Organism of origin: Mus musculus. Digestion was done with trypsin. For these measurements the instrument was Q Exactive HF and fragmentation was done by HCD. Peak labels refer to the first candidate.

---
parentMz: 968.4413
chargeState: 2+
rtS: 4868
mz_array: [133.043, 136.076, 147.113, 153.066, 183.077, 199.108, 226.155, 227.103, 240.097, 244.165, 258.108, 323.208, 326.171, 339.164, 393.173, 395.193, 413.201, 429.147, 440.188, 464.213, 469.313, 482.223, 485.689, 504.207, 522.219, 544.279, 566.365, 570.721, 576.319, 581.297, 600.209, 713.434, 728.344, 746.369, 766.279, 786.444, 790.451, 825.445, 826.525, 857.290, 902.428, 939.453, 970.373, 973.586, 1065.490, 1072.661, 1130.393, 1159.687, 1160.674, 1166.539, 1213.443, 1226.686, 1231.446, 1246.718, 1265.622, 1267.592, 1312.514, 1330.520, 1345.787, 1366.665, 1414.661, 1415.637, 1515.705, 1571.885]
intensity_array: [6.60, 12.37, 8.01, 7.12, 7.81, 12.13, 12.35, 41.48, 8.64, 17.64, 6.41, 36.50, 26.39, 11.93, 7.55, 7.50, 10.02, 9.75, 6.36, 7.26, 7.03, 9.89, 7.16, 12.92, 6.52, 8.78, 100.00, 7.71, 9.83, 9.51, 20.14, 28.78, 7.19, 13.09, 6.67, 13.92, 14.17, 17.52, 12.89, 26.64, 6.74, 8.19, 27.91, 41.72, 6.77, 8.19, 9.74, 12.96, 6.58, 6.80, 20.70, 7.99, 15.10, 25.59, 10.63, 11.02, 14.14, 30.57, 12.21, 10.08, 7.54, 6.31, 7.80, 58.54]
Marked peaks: y1 at 147.113; y6 at 902.428; y7 at 1065.490; y8 at 1166.539; y9 at 1267.592; y10 at 1414.661; y11 at 1515.705; b3 at 258.108; b5 at 522.219; b2-H2O at 183.077; b3-H2O at 240.097; b5-H2O at 504.207; immonium Y at 136.076
Peptide call: (+42.01)-ASGYTFTTYWM(+15.99)HWVK (confidence 0.35)
Neutral mass: 1934.868 Da